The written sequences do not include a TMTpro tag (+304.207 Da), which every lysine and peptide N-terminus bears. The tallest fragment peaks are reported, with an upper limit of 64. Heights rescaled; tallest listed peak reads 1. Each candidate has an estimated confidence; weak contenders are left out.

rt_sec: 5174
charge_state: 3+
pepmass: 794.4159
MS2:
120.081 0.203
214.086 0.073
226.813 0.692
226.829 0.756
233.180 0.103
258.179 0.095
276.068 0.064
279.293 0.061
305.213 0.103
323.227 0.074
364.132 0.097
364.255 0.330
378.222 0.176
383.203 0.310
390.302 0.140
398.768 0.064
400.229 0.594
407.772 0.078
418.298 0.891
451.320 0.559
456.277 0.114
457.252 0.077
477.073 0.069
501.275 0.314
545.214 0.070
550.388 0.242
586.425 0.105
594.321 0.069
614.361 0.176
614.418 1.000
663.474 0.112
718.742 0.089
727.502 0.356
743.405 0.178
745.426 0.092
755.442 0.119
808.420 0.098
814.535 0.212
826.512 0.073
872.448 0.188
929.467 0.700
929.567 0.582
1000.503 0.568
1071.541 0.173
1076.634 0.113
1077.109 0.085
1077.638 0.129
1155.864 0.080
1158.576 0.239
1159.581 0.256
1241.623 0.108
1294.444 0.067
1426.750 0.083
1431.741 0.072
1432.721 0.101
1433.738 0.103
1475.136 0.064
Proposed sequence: LPVLSDFM(+15.99)SAAGEEITPGAR (prob. 0.99)
PTMs: oxidation on M8
Elemental formula: C98[13C]7H170N24[15N]2O34S
Calculated mass: 2380.2269 Da
Precursor mass error: -0.4 ppm
Matched intensity: 59%
Source protein: ABC-type dipeptide transport system, ATPase component (dppD, Q6MNM5)
Residues: 270-289
Organism: Bdellovibrio bacteriovorus
Residues whose order the peaks leave open: P2-V3, P17-R20
Annotation:
m/z 120.081: immonium F
m/z 305.213: cleaved tag
m/z 383.203: y4-17
m/z 390.302: a1
m/z 400.229: y4
m/z 418.298: b1
m/z 501.275: y5
m/z 586.425: a3
m/z 614.361: y6
m/z 614.418: b3
m/z 727.502: b4
m/z 743.405: y7
m/z 814.535: b5
m/z 872.448: y8
m/z 929.467: y9
m/z 929.567: b6
m/z 1000.503: y10
m/z 1071.541: y11
m/z 1076.634: b7
m/z 1077.638: b7+i
m/z 1158.576: y12
m/z 1159.581: y12+i

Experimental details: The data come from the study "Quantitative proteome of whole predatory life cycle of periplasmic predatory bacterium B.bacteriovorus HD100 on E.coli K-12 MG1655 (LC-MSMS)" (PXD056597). Sample from Bdellovibrio bacteriovorus HD100. The sample: strain: HD100 and K-12 MG1655; material: cell pellet; genotype: wild type; medium: Ca/HEPES buffer. The sample was digested using trypsin. The measurements were made on Orbitrap Fusion Lumos.